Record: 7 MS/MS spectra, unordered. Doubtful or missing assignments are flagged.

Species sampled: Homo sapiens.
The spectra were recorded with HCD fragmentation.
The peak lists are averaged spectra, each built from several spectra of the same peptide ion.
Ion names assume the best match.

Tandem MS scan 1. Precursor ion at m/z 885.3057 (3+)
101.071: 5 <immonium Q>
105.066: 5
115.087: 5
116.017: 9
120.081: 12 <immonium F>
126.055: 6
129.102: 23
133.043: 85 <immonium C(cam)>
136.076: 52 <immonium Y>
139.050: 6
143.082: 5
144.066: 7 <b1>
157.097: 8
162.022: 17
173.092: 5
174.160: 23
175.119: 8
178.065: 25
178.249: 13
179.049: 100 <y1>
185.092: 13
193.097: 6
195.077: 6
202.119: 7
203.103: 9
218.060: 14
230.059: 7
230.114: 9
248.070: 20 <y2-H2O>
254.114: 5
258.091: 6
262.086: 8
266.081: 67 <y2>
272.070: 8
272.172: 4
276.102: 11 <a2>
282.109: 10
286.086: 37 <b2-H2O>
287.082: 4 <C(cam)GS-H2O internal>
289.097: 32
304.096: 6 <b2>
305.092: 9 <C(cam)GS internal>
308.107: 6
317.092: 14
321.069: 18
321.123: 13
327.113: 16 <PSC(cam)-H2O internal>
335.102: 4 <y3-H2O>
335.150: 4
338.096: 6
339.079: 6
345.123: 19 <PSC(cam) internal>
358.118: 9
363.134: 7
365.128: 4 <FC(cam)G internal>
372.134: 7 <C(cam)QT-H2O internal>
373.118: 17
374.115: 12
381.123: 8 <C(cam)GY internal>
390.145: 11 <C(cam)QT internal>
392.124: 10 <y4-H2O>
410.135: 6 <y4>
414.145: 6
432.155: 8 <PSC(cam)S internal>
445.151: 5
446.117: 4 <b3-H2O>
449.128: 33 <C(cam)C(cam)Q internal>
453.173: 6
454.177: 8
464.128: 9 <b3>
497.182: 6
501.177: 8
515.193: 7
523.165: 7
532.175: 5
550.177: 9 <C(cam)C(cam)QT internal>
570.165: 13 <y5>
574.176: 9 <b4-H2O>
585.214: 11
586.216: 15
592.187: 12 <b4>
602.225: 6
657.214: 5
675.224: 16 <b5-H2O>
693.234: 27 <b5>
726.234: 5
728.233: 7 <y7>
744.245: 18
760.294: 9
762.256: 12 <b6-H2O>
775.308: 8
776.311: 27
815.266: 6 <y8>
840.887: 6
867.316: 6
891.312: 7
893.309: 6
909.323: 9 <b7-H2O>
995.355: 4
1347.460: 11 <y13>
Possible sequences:
- (ac)-TC(cam)C(cam)QTSFC(cam)GYPSC(cam)STSGTC(cam)GSSC(cam) (99%)
Molecular formula: C100H152N30O43S6
Cleavages seen: 12 of 22
Protein match: Keratin-associated protein 1-3 (KRTAP1-3, Q8IUG1)
Residues: 2-24
Taxon: Homo sapiens

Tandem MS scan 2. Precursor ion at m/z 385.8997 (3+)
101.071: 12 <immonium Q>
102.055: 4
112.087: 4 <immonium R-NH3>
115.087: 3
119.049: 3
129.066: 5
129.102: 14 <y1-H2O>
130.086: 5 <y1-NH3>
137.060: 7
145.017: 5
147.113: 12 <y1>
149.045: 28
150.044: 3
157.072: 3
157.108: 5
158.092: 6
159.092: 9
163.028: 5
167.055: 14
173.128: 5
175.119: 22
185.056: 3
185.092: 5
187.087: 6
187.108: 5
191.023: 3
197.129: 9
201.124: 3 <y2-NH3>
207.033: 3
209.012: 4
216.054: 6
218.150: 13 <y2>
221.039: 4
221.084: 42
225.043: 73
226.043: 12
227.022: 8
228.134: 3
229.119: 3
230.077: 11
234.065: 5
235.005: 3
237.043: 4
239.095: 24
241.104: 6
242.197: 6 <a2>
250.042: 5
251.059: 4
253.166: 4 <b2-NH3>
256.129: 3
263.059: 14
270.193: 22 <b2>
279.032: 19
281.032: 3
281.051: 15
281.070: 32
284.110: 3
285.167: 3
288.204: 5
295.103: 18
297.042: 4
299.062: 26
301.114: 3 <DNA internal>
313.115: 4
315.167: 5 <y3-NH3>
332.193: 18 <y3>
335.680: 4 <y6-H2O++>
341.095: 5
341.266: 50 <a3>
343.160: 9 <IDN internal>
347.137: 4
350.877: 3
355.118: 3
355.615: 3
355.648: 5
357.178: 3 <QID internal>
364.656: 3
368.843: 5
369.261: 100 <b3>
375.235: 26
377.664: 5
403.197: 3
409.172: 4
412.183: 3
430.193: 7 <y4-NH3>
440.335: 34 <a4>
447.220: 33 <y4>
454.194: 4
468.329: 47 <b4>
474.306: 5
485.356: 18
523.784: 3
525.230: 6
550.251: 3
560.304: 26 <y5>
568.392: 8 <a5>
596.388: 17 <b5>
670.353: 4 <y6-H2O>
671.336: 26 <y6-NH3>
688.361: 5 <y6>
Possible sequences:
- RLVVQIDNAK (99%)
Molecular formula: C50H90N16O15
Cleavages seen: 8 of 9

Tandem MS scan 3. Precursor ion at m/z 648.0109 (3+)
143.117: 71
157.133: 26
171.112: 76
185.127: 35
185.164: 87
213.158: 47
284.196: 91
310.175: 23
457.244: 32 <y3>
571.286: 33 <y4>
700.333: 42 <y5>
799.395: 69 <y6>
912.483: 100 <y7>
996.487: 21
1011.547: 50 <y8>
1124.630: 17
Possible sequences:
- DQRKQFQVLVENKFY (90%)
Molecular formula: C89H136N24O25
Cleavages seen: 6 of 14
Protein match: TBCC domain-containing protein 1 (TBCCD1, Q9NVR7)
Residues: 516-530
Taxon: Homo sapiens

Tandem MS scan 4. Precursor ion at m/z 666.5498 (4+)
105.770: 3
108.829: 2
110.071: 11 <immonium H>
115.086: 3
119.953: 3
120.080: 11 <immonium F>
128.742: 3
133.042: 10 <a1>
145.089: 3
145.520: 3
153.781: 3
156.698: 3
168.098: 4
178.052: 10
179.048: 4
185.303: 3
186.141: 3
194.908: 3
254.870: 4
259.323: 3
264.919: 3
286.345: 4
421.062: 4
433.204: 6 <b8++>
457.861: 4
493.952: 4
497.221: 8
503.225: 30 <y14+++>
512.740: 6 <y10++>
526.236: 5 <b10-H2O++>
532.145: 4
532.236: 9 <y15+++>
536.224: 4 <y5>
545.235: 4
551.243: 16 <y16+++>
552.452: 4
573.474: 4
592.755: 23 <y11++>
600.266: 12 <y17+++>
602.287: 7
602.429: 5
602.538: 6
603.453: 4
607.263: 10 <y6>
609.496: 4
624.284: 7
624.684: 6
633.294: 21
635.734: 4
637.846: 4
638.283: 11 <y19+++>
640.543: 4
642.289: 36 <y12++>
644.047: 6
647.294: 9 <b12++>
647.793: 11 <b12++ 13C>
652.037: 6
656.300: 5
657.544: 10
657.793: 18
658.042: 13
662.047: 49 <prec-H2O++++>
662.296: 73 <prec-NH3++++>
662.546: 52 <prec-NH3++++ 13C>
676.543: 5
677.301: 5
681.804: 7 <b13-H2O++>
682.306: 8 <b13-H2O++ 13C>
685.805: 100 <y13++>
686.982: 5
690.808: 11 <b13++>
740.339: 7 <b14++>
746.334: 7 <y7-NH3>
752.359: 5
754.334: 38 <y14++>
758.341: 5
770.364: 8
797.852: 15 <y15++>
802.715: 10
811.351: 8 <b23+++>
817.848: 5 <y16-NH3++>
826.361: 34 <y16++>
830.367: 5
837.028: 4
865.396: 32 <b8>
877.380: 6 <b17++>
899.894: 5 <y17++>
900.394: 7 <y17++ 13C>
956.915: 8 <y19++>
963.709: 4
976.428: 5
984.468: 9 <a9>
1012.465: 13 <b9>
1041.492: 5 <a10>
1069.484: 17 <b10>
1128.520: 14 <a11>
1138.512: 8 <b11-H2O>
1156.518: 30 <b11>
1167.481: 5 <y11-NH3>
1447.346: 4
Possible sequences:
- C(cam)YRGLTGGFGSHSVC(cam)GGFRAGSC(cam)GR (99%)
Molecular formula: C109H167N39O34S3
Cleavages seen: 13 of 24

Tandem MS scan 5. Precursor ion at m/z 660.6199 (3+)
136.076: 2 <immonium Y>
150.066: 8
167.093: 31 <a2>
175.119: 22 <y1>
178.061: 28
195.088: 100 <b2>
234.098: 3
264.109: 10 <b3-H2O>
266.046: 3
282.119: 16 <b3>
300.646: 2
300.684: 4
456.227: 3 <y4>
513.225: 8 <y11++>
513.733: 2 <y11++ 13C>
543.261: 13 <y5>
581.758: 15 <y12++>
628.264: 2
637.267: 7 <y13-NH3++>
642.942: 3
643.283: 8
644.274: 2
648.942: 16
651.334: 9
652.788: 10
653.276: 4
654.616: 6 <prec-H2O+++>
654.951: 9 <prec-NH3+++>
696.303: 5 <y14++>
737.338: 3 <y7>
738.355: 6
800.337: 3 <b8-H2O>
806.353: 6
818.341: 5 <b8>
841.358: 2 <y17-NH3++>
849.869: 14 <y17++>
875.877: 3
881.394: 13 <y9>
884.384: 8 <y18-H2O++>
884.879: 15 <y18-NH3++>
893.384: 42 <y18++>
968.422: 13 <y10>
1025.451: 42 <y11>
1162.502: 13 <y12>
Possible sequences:
- GHSSGYTQHGSGSGHSSGHR (99%)
Molecular formula: C78H114N32O30
Cleavages seen: 11 of 19

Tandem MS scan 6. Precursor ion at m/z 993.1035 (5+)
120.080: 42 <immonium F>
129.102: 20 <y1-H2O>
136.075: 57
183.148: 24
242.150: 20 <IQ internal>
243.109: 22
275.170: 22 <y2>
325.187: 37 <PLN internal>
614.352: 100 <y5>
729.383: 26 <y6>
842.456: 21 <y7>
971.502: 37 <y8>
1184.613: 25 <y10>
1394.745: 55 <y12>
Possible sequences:
- FAGSM(ox)FGSVALGPVC(cam)PTVC(cam)PPGGIHQVTVNESLLAPLNVELDPEIQK (60%)

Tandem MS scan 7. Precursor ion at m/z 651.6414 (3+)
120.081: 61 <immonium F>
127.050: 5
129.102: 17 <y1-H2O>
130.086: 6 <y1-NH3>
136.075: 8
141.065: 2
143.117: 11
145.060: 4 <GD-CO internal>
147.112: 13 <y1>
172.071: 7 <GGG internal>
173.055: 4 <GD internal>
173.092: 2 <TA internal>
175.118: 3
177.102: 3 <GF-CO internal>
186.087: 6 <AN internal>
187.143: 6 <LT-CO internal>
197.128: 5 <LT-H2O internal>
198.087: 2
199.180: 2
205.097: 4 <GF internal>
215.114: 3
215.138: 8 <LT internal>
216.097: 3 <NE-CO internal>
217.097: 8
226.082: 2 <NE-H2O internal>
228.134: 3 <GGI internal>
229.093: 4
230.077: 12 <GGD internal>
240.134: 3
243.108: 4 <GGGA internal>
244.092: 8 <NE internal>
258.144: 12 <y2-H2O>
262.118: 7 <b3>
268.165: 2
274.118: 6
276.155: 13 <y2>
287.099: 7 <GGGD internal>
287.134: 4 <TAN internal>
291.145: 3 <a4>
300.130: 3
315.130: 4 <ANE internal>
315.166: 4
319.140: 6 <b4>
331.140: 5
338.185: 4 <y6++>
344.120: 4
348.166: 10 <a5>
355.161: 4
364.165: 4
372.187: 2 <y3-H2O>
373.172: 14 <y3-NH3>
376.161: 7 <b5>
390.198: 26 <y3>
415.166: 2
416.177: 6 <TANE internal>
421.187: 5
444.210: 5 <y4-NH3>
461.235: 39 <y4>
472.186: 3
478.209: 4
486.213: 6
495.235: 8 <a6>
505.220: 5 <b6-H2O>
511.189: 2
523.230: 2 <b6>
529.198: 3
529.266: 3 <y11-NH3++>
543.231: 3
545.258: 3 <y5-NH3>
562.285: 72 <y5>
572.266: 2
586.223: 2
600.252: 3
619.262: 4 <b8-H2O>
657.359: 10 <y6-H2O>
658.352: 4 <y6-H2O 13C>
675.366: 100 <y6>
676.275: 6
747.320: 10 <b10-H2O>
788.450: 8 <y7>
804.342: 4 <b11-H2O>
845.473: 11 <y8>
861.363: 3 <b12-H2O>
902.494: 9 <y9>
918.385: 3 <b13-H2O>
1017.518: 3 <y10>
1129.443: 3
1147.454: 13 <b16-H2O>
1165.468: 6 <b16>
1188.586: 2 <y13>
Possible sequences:
- GGFGGFGGGAGGGDGGILTANEK (99%)
Molecular formula: C83H125N25O30
Cleavages seen: 15 of 22
Protein match: Keratin, type I cytoskeletal 9 (KRT9, P35527)
Residues: 132-154
Taxon: Homo sapiens